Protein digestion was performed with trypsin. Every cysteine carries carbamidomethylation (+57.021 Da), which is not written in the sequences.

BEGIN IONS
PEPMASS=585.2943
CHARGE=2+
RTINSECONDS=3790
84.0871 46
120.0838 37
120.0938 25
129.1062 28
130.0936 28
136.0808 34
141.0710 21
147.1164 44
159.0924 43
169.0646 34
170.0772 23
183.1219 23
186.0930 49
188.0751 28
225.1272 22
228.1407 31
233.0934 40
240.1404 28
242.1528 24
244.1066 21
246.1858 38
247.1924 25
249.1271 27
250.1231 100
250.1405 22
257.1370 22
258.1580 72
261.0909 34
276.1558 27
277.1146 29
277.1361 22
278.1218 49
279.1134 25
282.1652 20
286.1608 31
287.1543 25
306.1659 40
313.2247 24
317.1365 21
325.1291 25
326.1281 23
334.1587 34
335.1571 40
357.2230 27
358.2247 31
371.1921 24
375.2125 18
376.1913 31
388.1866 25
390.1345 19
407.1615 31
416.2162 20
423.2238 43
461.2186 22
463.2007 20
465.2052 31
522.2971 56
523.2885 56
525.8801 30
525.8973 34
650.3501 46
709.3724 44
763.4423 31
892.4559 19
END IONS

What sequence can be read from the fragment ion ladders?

With m/z 585.2943 and charge 2+, the precursor has a neutral mass of 1168.574 Da.

y-ion series, C-terminus onward, starting at 19.018 (water plus a proton):
y1 147.1164: +128.0986 = K
y2 276.1558: +129.0394 = E
y3 423.2238: +147.0680 = F
y4 522.2971: +99.0733 = V
y ion 650.3501: +128.0530 = a gap, perhaps Q, or A + G
y ion 763.4423: +113.0922 = L/I
Gap between the last y ion and the whole peptide (MH+): 406.14 = a stretch of undetermined residues

b ladder (N-terminus first), start = proton (1.007):
b2 278.1218: +277.1145 = a gap, perhaps N + Y
b3 407.1615: +129.0397 = E

Combined: [277.1145]EL[128.0530]VFEK. These steps give only the mass of each gap. Each L may be isoleucine.

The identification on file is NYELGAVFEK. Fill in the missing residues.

Gap 277.1145 -> NY (277.106)
Gap 128.0530 -> GA (128.059)
Calculated mass 1168.576 Da; observed 1168.574 Da.

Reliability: 0.99
Interpreted peaks:
250.1231  a2
522.2971  y4
278.1218  b2
650.3501  y6
147.1164  y1
423.2238  y3
120.0838  Imm-F
261.0909  b2-NH3
407.1615  b3
763.4423  y7
376.1913  VFE internal
228.1407  GAV internal
129.1062  y1-H2O
276.1558  y2
242.1528  LGA internal
371.1921  ELGA internal
892.4559  y8
390.1345  b3-NH3
375.2125  GAVF internal